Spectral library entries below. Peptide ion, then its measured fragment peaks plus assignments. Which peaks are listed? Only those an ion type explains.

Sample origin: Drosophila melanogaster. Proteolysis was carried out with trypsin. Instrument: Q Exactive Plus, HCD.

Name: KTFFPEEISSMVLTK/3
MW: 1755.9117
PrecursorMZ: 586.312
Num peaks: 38
129.101 9 y1-H2O
147.112 7 y1
197.129 6 internal-LT-H2O
199.108 4 internal-PE-CO
201.123 4 internal-IS
215.139 5 internal-LT
227.103 13 internal-PE
230.150 5 b2
248.161 16 y2
249.123 4 internal-TF
288.101 4 internal-SSM-H2O
306.112 4 internal-SSM
311.173 4 b5(2+)
318.148 4 internal-SMV
356.145 21 internal-PEE
361.245 18 y3
377.219 5 b3
396.192 4 internal-TFF
405.181 8 internal-SSMV
440.217 6 b7(2+)
460.313 15 y4
469.230 4 internal-PEEI
503.212 4 internal-FPEE
506.275 5 b4-H2O
524.287 40 b4
591.353 20 y5
617.323 5 y11(2+)
621.340 5 b5
678.386 39 y6
747.406 7 y7-H2O
750.382 28 b6
765.418 100 y7
851.432 4 a7
861.415 9 b7-H2O
878.502 20 y8
879.426 71 b7
992.509 10 b8
1007.546 10 y9
Confidence in the match: very strong, 99%

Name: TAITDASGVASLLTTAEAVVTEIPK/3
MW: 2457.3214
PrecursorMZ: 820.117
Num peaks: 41
173.092 43 b2
187.144 5 internal-IT-CO
201.087 8 internal-AE
215.139 11 internal-IT
226.155 10 y2-H2O
244.166 100 y2
286.176 29 b3
302.135 6 internal-TAE
312.156 6 internal-ITD-H2O
330.166 6 internal-ITD
357.250 24 y3
369.214 5 b4-H2O
387.224 12 b4
403.183 6 internal-TTAE
468.282 6 y4-H2O
484.241 5 b5-H2O
486.293 19 y4
502.252 8 b5
555.278 10 b6-H2O
573.288 18 b6
587.341 35 y5
660.320 11 b7
686.410 44 y6
699.332 6 b8-H2O
717.338 7 b8
785.478 41 y7
798.400 10 b9-H2O
816.410 29 b9
856.514 39 y8
869.430 5 b10-H2O
887.445 16 b10
956.468 21 b11-H2O
974.478 14 b11
985.557 64 y9
1056.594 47 y10
1069.553 22 b12-H2O
1087.565 10 b12
1157.642 33 y11
1200.647 9 b13
1258.691 46 y12
1371.776 18 y13
Confidence in the match: very strong, 99%

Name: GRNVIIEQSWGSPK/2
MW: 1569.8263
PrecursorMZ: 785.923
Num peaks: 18
129.103 33 y1-H2O
130.086 9 y1-NH3
147.113 22 y1
159.092 11 imm W
226.155 16 y2-H2O
244.166 100 y2
331.198 13 y3
388.219 18 y4
540.326 13 b5
653.410 14 b6
776.917 77 p-H2O(2+)
782.454 11 b7
789.393 10 y7
918.436 11 y8
1031.514 12 y9
1183.623 9 b10
1299.686 8 a12
1327.677 42 b12
Confidence in the match: very strong, 99%

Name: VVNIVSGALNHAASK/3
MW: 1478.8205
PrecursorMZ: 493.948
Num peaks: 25
110.072 6 imm H
129.103 7 y1-H2O
147.113 6 y1
171.149 100 a2
199.144 43 b2
234.145 8 y2
242.150 18 internal-GAL
305.182 6 y3
313.187 26 b3
327.203 20 internal-VNI
376.219 5 y4
398.277 5 a4
426.272 7 b4
434.736 12 y9(2+)
478.252 38 y10(2+)
513.278 7 y5
527.786 37 y11(2+)
584.328 7 y12(2+)
627.323 16 y6
641.350 19 y13(2+)
740.406 11 y7
811.445 6 y8
868.465 17 y9
955.496 55 y10
1054.565 29 y11
Confidence in the match: very strong, 99%

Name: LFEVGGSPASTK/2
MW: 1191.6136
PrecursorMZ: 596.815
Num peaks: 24
84.082 10 imm K-NH3
86.097 53 imm L/I
120.081 38 imm F
129.102 14 y1-H2O
147.113 17 y1
201.124 11 internal-EV-CO
229.119 7 internal-EV
233.165 100 a2
249.124 6 internal-FE-CO
261.160 78 b2
277.119 16 internal-FE
335.192 5 y3
376.187 7 internal-FEV
390.203 52 b3
489.271 4 b4
503.283 22 y5
590.315 6 y6
647.337 20 y7
686.348 4 y8-H2O
704.358 99 y8
803.427 58 y9
914.459 11 y10-H2O
932.469 61 y10
1079.536 6 y11
Confidence in the match: very strong, 99%